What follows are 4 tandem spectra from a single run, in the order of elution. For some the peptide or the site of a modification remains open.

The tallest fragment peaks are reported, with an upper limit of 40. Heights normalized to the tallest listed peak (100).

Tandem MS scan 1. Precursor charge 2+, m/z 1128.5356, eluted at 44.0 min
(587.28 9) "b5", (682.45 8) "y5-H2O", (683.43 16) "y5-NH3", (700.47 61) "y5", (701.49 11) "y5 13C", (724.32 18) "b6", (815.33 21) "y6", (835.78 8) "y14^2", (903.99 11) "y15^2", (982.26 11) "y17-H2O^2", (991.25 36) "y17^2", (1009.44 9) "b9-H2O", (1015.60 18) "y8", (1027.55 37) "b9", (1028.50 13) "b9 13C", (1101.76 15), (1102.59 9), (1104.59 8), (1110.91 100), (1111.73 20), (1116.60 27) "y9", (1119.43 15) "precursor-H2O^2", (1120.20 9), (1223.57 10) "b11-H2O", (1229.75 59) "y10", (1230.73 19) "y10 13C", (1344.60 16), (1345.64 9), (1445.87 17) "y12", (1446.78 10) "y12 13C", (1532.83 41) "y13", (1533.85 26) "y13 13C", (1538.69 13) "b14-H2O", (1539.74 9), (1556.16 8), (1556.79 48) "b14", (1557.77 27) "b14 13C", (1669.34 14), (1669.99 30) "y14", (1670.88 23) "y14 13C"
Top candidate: FQSSHHSTDITSLDQYVER(+6.02) (prob. 0.99)
Share of listed intensity explained: 75%
Cleavages seen: 10 of 18
Residues the ladder does not order: F1-Q2, T8-D9, S12-L13, Q15-R19

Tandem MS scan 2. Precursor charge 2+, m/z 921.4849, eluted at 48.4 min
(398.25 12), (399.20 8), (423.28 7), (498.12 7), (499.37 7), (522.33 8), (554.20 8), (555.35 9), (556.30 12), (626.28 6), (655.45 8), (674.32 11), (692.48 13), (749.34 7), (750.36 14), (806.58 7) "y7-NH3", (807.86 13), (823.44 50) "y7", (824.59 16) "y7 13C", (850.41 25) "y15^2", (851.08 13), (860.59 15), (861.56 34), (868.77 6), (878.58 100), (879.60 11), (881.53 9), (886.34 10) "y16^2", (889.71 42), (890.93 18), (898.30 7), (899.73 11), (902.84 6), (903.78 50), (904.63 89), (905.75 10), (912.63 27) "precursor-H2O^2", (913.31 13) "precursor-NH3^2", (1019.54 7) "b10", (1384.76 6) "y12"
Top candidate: AASDIAM(+15.99)TELPPTHPIR(+6.02) (prob. 0.55); none of these (prob. 0.45)

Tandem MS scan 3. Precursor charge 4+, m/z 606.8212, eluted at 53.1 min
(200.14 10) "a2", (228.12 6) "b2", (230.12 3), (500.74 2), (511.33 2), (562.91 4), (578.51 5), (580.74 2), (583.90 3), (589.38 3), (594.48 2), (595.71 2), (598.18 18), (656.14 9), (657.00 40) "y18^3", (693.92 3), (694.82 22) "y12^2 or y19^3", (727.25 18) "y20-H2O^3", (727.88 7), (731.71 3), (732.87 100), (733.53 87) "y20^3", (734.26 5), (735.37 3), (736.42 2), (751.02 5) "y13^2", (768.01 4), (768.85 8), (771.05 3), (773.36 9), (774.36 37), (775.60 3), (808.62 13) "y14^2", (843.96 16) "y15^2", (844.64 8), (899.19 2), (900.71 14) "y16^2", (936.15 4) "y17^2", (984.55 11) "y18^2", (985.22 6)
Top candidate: NIDNPAIADIYTEHAHQVVVAK(+6.02) (prob. 0.90)
Share of listed intensity explained: 49%
Cleavages seen: 7 of 21
Residues the ladder does not order: N1-I2, D3-N4, I10-K22

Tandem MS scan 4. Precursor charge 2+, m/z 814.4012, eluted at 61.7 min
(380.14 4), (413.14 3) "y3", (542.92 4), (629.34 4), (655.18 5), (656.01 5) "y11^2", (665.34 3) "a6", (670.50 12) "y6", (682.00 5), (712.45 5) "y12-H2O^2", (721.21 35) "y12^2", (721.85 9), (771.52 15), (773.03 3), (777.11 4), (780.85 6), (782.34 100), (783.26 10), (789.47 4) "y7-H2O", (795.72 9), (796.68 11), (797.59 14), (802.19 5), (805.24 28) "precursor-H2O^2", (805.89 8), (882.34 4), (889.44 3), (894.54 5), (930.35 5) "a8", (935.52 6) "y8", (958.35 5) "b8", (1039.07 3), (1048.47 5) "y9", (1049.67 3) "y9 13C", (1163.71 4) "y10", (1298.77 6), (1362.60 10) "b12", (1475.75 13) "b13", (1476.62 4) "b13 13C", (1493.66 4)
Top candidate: GEMM(+15.99)DLQHGSLFLK(+6.02) (prob. 0.85); GEM(+15.99)MDLQHGSLFLK(+6.02) (prob. 0.10)
The peaks do not settle the modification site.
Share of listed intensity explained: 38%
Cleavages seen: 9 of 13
Residues the ladder does not order: G1-E2, Q7-H8, G9-L11

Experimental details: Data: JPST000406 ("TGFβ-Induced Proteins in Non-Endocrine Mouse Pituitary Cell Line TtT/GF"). The biological material was derived from Mus musculus. Sample details: strain: TtT/GF; material: cultured cells; silac mix: vehicle (light) and TGFβ (heavy); fraction: fraction 8. Protease used: trypsin. Instrument = LTQ Orbitrap. Fragment m/z values are accurate only to about 0.5.